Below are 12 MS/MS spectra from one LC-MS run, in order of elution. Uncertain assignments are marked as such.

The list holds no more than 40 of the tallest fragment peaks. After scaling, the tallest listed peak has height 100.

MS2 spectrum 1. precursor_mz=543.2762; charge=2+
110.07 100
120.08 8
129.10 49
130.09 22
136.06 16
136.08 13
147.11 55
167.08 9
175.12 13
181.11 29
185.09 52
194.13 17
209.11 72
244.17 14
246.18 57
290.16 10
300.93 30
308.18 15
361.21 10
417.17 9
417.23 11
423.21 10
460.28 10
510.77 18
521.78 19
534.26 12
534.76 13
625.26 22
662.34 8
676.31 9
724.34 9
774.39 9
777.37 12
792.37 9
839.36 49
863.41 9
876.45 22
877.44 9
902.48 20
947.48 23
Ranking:
1. HAVDSDVDVK picked at isotope +1 - 99%
Formula: C45H73N13O18 | Calculated monoisotopic mass: 1083.5197 Da | Explained intensity: 67% | Order not fixed by the main ion series: S5-D6
Annotation: imm H 110.07 | b2 209.11 | y2 246.18 | y1 147.11 | b8 839.36 | y1-H2O 129.10 | a2 181.11 | y9 947.48 | y1-NH3 130.09 | y8 876.45 | b6 625.26 | b3 308.18 | p-NH3(2+) 534.26 | y7 777.37 | y4 460.28 | b4 423.21 | y3 361.21 | b3-H2O 290.16 | int(VDSD) 417.17 | b7 724.34 | y6 662.34

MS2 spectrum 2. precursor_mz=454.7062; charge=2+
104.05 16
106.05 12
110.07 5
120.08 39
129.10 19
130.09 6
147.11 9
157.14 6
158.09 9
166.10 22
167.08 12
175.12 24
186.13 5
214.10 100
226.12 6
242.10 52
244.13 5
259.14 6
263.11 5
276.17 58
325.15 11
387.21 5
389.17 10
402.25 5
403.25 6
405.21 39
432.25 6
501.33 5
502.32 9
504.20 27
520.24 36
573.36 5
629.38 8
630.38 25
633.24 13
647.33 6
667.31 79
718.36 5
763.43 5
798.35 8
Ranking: none found

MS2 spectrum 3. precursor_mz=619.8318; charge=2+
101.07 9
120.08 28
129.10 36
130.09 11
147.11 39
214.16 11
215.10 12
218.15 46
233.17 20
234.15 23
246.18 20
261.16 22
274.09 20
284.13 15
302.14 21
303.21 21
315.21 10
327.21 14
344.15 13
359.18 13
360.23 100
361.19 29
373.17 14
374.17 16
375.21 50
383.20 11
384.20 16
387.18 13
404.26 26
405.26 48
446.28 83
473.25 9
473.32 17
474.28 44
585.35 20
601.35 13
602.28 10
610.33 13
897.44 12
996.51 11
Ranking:
1. QLVATYQATDK picked at isotope +1 - 50%
Annotation: y1 147.11 | y1-H2O 129.10 | p-H2O(2+) 610.33 | y8 897.44 | a2 214.16 | y1-NH3 130.09 | y9 996.51 | a1 101.07

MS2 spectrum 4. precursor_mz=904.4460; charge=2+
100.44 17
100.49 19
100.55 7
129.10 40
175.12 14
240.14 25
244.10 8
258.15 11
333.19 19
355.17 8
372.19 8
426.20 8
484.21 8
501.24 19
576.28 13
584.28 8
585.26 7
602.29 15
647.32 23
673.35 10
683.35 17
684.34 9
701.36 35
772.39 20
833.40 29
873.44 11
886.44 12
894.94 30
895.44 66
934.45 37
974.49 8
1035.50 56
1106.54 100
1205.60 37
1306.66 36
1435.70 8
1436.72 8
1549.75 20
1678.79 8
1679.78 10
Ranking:
1. KENETVATTWANESAR picked at isotope +1 - 99%
Formula: C75H119N23O29 | Calculated monoisotopic mass: 1805.8544 Da | Explained intensity: 85% | Protein: Uncharacterized protein (KIJ12_01765, A0A9Q3SX94) | Order not fixed by the main ion series: N12-E13, S14-A15
Annotation: y10 1106.54 | p-NH3(2+) 895.44 | y9 1035.50 | y11 1205.60 | y8 934.45 | y12 1306.66 | b6 701.36 | p-H2O(2+) 894.94 | y7 833.40 | b2-H2O 240.14 | y6 647.32 | b7 772.39 | y14 1549.75 | y3 333.19 | b4 501.24 | b6-H2O 683.35 | b5 602.29 | y1 175.12 | y5 576.28 | b2 258.15 | b8 873.44 | y15+i 1679.78 | b3 372.19 | int(EN) 244.10 | y13 1435.70 | b9 974.49 | b4-NH3 484.21 | y15 1678.79 | b3-NH3 355.17 | b5-H2O 584.28 | b5-NH3 585.26

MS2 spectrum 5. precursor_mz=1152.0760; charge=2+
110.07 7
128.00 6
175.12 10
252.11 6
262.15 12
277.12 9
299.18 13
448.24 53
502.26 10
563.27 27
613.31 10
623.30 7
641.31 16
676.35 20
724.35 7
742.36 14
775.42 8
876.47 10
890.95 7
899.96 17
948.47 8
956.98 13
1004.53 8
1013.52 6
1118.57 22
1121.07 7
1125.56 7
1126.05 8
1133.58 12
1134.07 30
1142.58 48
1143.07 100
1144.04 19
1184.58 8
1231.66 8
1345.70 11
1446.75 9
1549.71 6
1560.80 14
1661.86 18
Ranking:
1. EFLNHTNTNINQTVIDWSR picked at isotope +1 - 99%
Formula: C100H152N30O33 | Calculated monoisotopic mass: 2301.1138 Da | Explained intensity: 81% | Order not fixed by the main ion series: E1-F2
Annotation: p-NH3(2+) 1143.07 | y3 448.24 | p-H2O(2+) 1142.58 | y4 563.27 | y9 1118.57 | y5 676.35 | y14 1661.86 | y15(2+) 899.96 | b5 641.31 | b6 742.36 | y13 1560.80 | y16(2+) 956.98 | y2 262.15 | y11 1345.70 | y7 876.47 | a5 613.31 | y1 175.12 | b2 277.12 | y12 1446.75 | y16-NH3(2+) 948.47 | y10 1231.66 | y8 1004.53 | y6 775.42 | b10 1184.58 | y15-H2O(2+) 890.95 | b6-H2O 724.35 | b5-H2O 623.30 | imm H 110.07 | y17(2+) 1013.52 | int(NH) 252.11

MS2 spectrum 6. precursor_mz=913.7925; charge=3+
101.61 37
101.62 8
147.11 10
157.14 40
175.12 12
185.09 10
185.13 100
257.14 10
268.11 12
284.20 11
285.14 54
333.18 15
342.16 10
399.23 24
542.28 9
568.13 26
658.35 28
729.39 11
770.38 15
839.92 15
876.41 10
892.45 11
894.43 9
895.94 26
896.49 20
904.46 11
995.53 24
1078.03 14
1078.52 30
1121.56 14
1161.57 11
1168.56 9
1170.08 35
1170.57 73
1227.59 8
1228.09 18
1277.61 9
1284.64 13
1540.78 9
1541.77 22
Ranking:
1. IAVDPSPATVHVSGISQSDWENNWK picked at isotope +2 - 70%
2. IAVDPSPATVHVSGISQ(deam)SDWENNWK picked at isotope +1 - 15%
A deamidated peptide is hard to tell from a heavier isotope of the unmodified one.
Protein: Ribosomal protein L11 methyltransferase (prmA, A0A9Q3SYN9)
Annotation, taking the likeliest candidate: b2 185.13 | a2 157.14 | b4 399.23 | y22(2+)+i 1228.09 | y19(2+) 1078.03 | b3 284.20 | y6 876.41 | y1 147.11 | y22(2+) 1227.59

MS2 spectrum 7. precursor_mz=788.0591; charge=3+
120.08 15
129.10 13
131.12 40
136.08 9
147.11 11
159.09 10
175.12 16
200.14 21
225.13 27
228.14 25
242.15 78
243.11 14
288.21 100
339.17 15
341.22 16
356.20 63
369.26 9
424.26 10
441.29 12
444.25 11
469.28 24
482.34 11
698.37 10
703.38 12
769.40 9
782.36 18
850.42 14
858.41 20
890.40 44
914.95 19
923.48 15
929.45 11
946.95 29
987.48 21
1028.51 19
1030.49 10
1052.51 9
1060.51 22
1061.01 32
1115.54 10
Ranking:
1. IQNLITDFDWQHM(ox)TQADLR picked at isotope +1 - 99%
Formula: C103H157N29O33S | Calculated monoisotopic mass: 2360.1219 Da | Explained intensity: 81% | Protein: Adenine-specific methyltransferase (C122C_0839, A0A9Q3SZE5) | Order not fixed by the main ion series: I1-Q2, T6-D7, F8-W10, T14-D17
Annotation: y2 288.21 | b2 242.15 | b3 356.20 | y14(2+) 890.40 | y17(2+)+i 1061.01 | y15(2+) 946.95 | b2-NH3 225.13 | int(NL) 228.14 | b4 469.28 | y17(2+) 1060.51 | int(NL-CO) 200.14 | y8 987.48 | y14-CH4SO(2+) 858.41 | y15-CH4SO(2+) 914.95 | y17-CH4SO(2+) 1028.51 | y12(2+) 782.36 | y1 175.12 | int(NLI) 341.22 | imm F 120.08 | y8-CH4SO 923.48 | b3-NH3 339.17 | y7 850.42 | int(QN) 243.11 | y6 703.38 | a4 441.29 | imm W 159.09 | y9 1115.54

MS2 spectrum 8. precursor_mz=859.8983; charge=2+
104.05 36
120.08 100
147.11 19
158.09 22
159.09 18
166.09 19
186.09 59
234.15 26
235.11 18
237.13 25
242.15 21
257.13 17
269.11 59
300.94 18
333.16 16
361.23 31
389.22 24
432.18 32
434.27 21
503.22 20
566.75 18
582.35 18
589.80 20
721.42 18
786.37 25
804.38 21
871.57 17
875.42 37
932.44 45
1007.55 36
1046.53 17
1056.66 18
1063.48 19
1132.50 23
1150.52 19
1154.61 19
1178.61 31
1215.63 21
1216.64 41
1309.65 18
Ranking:
1. MHYASTLAGMSFANAF - 99%
Formula: C77H111N19O22S2 | Calculated monoisotopic mass: 1717.7592 Da | Explained intensity: 60% | Protein: Aldehyde-alcohol dehydrogenase (adhE, A0AB35G039) | Specificity: one end was not made by the enzyme | Order not fixed by the main ion series: M1-H2, S5-L7, F12-N14
Annotation: imm F 120.08 | b2 269.11 | int(AN) 186.09 | b9 932.44 | b8 875.42 | imm M 104.05 | b3 432.18 | b7-H2O 786.37 | y2 237.13 | b11-H2O 1132.50 | int(AN-CO) 158.09 | b7 804.38 | int(LAG) 242.15 | b4 503.22 | y1 166.09 | b10 1063.48 | b11 1150.52 | int(YA) 235.11 | b11-H2O(2+) 566.75 | int(ANA) 257.13 | y3-H2O 333.16

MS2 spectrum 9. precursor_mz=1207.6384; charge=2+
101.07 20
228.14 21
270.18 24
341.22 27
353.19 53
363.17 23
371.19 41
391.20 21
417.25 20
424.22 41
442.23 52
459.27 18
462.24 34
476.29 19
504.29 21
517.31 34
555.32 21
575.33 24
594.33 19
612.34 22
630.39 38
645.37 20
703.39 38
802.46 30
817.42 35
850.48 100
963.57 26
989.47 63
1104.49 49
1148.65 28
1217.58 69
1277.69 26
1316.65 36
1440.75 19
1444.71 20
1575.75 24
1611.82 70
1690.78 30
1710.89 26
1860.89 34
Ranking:
1. IGVAYAQVGNYENAIGYLEQIK picked at isotope +1 - 99%
Formula: C110H169N27O34 | Calculated monoisotopic mass: 2412.2325 Da | Explained intensity: 48% | Order not fixed by the main ion series: I1-V3, G9-N10, N13-A14, G16-Y17, E19-K22
Annotation: y7 850.48 | y14 1611.82 | b7 703.39 | y5 630.39 | y4 517.31 | int(YAQV) 462.24 | b8 802.46 | y10 1148.65 | b4 341.22 | y15 1710.89 | y11 1277.69 | y8 963.57 | b3 270.18 | b6 575.33 | b5 504.29 | int(GVAY) 391.20 | int(GVA) 228.14 | imm Q 101.07 | a5 476.29 | y12 1440.75

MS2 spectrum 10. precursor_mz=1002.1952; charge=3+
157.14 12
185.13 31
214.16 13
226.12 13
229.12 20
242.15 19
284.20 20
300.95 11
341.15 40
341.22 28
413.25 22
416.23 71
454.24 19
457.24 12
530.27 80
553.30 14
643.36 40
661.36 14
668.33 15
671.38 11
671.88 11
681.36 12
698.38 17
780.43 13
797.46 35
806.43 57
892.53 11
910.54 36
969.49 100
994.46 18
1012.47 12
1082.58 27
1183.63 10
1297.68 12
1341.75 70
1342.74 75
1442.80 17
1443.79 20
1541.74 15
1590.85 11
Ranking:
1. QLVIDEVLPQDLVDENTIYYINPSGR picked at isotope +1 - 98%
Formula: C134H211N33O45 | Calculated monoisotopic mass: 3002.5237 Da | Explained intensity: 67% | Protein: S-adenosylmethionine synthase (metK, A0A9Q3XTL1) | Order not fixed by the main ion series: Q1-L2, I4-E6, P9-V13, D14-E15, P23-R26
Annotation: y8 969.49 | y5 530.27 | y4 416.23 | y7 806.43 | int(PQD) 341.15 | y6 643.36 | b8 910.54 | b7 797.46 | b3 341.22 | y9 1082.58 | int(ID) 229.12 | int(LPQD) 454.24 | b2 242.15 | b6 698.38 | int(PQDLVD) 668.33 | y13 1541.74 | int(PQDLV) 553.30 | b7-NH3 780.43 | a2 214.16 | int(PQ) 226.12 | b6-NH3 681.36 | y11 1297.68 | int(VIDE) 457.24 | b8-H2O 892.53 | y10 1183.63

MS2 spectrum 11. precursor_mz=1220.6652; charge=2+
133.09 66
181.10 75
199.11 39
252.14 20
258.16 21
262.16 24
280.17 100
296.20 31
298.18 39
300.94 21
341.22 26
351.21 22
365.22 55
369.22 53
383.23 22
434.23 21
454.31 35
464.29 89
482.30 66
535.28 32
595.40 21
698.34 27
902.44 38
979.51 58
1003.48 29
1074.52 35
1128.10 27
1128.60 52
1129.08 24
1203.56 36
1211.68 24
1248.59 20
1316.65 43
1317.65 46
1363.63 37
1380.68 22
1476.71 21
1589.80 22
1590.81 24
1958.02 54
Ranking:
1. IAPTVPTGILIDQFAQESTYFK picked at isotope +1 - 90%
Formula: C114H175N25O34 | Calculated monoisotopic mass: 2438.2733 Da | Explained intensity: 54% | Protein: Ribonuclease HIII (rnhC, A0ABM9V3E9) | Order not fixed by the main ion series: I1-A2, P3-T4, P6-I9, Q13-A15, Q16-K22
Annotation: int(PTV-H2O) 280.17 | b5-H2O 464.29 | b5 482.30 | y17(2+) 979.51 | b4-H2O 365.22 | y17 1958.02 | int(APTV) 369.22 | y20(2+)+i 1128.60 | int(PTV) 298.18 | y7 902.44 | y11 1363.63 | a5 454.31 | y20(2+) 1128.10 | y13+i 1590.81 | b4 383.23 | y13 1589.80 | y12 1476.71 | y10 1248.59

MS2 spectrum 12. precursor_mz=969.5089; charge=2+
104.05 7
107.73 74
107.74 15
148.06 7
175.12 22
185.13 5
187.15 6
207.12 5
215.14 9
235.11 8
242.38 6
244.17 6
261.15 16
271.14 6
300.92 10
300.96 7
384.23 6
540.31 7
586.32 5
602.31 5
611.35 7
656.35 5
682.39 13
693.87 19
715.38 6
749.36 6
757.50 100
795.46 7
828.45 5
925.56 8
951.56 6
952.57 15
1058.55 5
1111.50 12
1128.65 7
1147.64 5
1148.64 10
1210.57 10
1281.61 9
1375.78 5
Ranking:
1. QAAITTEITEITGGM(ox)AALE picked at isotope +2 - 85%
Formula: C81H138N20O32S | Calculated monoisotopic mass: 1934.9507 Da | Explained intensity: 13% | Order not fixed by the main ion series: Q1-A3, T9-E10, I11-A17
Annotation: y2 261.15 | y1 148.06 | imm M 104.05 | b3 271.14 | b7 715.38 | b4 384.23 | b8 828.45 | b6 586.32 | b10 1058.55

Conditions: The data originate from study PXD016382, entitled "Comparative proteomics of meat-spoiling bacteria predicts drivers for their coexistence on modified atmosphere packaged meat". Sample conditions: material: bacterial cells; medium: meat simulation medium; time: exponential growth phase. Digestion protease: trypsin. The measurements used Q Exactive HF-X as the mass spectrometer and HCD for fragmentation.